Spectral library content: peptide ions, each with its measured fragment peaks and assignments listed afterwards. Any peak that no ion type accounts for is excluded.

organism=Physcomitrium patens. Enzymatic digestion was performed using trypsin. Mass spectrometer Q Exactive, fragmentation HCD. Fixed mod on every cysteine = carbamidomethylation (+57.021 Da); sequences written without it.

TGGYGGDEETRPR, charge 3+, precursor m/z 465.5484
{"mz": 115.050, "int": 0.066} "int GG"
{"mz": 131.082, "int": 0.295} "a2"
{"mz": 136.076, "int": 0.517} "Imm-Y"
{"mz": 159.077, "int": 0.421} "b2"
{"mz": 175.119, "int": 0.111} "y1"
{"mz": 193.097, "int": 0.224} "int GY-28"
{"mz": 198.087, "int": 0.064} "b3-18"
{"mz": 216.098, "int": 0.222} "b3"
{"mz": 221.092, "int": 0.049} "int GY"
{"mz": 265.164, "int": 0.094} "y4^2"
{"mz": 272.171, "int": 0.099} "y2"
{"mz": 329.686, "int": 0.045} "y5^2"
{"mz": 385.198, "int": 0.042} "y6-18^2"
{"mz": 394.207, "int": 0.319} "y6^2"
{"mz": 459.545, "int": 0.045} "p-18^3"
{"mz": 459.877, "int": 0.060} "p-17^3"
{"mz": 480.230, "int": 0.113} "y8^2"
{"mz": 508.741, "int": 1.000} "y9^2"
{"mz": 590.273, "int": 0.367} "y10^2"
{"mz": 610.276, "int": 0.065} "y11-17^2"
{"mz": 618.784, "int": 0.660} "y11^2"
{"mz": 647.295, "int": 0.607} "y12^2"
{"mz": 999.445, "int": 0.068} "y9-17"
ID confidence: near certain